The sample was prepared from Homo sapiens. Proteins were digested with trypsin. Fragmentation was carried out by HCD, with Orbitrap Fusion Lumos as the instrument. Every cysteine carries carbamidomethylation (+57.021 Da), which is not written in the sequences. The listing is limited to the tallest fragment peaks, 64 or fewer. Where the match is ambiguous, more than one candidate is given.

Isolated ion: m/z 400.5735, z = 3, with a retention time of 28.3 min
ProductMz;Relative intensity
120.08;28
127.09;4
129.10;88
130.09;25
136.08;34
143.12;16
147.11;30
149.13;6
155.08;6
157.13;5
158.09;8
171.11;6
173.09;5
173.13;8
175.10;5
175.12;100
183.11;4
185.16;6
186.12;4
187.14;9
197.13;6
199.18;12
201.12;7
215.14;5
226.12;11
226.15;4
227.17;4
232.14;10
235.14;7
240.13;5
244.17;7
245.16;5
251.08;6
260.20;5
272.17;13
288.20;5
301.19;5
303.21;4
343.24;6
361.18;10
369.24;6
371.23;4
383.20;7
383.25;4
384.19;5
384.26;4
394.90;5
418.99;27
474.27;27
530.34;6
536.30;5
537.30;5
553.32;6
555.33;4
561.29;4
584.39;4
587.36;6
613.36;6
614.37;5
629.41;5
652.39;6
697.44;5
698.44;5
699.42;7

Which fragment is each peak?
158.09 y1-NH3 | 175.12 y1 | 232.14 y2 | 240.13 b2-H2O | 343.24 a3 | 361.18 y3 | 371.23 b3 | 394.90 prec-NH3^3 | 474.27 y4 | 536.30 y9^2 | 587.36 y5 | 613.36 b5 | 697.44 y6-H2O

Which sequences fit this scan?
* KELNKILEGR	firm, 99%